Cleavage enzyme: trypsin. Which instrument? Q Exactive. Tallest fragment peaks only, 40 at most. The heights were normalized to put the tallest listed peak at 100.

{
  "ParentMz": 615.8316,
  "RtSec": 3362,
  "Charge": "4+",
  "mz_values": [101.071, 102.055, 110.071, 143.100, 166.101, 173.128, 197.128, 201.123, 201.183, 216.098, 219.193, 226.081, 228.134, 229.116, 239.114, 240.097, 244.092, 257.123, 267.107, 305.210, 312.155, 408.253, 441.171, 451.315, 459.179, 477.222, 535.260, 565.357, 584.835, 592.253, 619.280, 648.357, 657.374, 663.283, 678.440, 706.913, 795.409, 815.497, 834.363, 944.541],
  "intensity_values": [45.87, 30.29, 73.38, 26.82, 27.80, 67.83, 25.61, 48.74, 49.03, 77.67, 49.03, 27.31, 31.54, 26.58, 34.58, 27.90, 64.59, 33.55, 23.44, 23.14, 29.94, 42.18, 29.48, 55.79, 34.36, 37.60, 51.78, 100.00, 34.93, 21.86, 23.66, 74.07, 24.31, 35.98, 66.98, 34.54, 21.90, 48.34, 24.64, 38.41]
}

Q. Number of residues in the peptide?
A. 18 residues long.

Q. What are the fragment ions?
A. y2 565.357; a2 216.098; imm H 110.071; internal-TV-CO 173.128; y3 678.440; b2 244.092; y1 451.315; internal-TV 201.123; y4 815.497; imm Q 101.071; y4^2 408.253; y5 944.541; y7-NH3^2 584.835; internal-EH-CO 239.114; y9^2 706.913; b4 459.179; internal-QQ 257.123; internal-VQ 228.134; imm E 102.055; b4-H2O 441.171; b2-H2O 226.081; internal-LD 229.116; b7 834.363; y8^2 657.374; internal-EH 267.107; whole tag 305.210

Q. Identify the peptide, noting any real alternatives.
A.
1. NENTFLDLTVQQIEHLNK[+304.2054] - 0.99

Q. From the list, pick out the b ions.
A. b2, b4 and b7.

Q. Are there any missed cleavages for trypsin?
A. Count: 0.

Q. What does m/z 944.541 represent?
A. m/z 944.541 corresponds to y5, i.e. the last 5 residues (EHLNK), charge 1+.

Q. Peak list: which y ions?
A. y1, y2, y3, y4, y5, y8 and y9.